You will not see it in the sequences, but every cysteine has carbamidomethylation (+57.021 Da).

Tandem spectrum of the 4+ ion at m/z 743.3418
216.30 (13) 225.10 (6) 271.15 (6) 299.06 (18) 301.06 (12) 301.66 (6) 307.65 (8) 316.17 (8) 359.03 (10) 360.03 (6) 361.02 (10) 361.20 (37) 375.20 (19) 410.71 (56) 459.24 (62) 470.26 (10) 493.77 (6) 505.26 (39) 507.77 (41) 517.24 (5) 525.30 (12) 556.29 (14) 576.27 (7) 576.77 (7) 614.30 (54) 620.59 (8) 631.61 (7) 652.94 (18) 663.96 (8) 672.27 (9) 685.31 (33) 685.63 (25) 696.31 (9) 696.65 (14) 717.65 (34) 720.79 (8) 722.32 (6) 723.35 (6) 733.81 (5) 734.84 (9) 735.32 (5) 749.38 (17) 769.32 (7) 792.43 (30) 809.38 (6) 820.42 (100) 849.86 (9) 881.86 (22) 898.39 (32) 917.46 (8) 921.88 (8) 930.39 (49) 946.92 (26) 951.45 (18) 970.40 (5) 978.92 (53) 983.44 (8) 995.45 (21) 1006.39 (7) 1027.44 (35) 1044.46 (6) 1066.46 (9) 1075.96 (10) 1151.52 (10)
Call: GGRPHPFAPPPPPAHM[Oxidation]EDDHEAPGGGGGGR
Confidence: strong
PTMs: oxidation on M16
Formula: C127H184N42O40S
Precursor error: +0.2 ppm
Explained intensity: 71%
Source protein: PB1 domain-containing protein (Esi_0043_0114, D8LN68)
Protein positions: 395-424
Organism: Ectocarpus siliculosus
Order not fixed by the main ion series: G1-R3, P4-H5, P13-D18, H20-A22, G24-R30
Explained peaks:
- 517.24: y7+
- 614.30: y8+
- 307.65: y8++
- 951.45: y11+
- 1066.46: y12+
- 881.86: y18++
- 930.39: y19++
- 620.59: y19+++
- 978.92: y20++
- 652.94: y20+++
- 1027.44: y21++
- 1075.96: y22++
- 717.65: y22+++
- 271.15: b3+
- 505.26: b5+
- 301.66: b6++
- 749.38: b7+
- 375.20: b7++
- 820.42: b8+
- 410.71: b8++
- 917.46: b9+
- 459.24: b9++
- 507.77: b10++
- 556.29: b11++
- 849.86: y18-CH4SO++
- 898.39: y19-CH4SO++
- 921.88: y19-NH3++
- 946.92: y20-CH4SO++
- 970.40: y20-NH3++
- 995.45: y21-CH4SO++
- 792.43: a8+
- 316.17: int(PFA)

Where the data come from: Organism of origin: Ectocarpus siliculosus. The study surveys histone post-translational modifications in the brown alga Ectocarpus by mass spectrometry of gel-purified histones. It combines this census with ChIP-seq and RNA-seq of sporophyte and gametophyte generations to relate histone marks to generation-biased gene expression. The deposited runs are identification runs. For digestion, trypsin was used. Instrument = Q Exactive HF-X; fragmentation = HCD.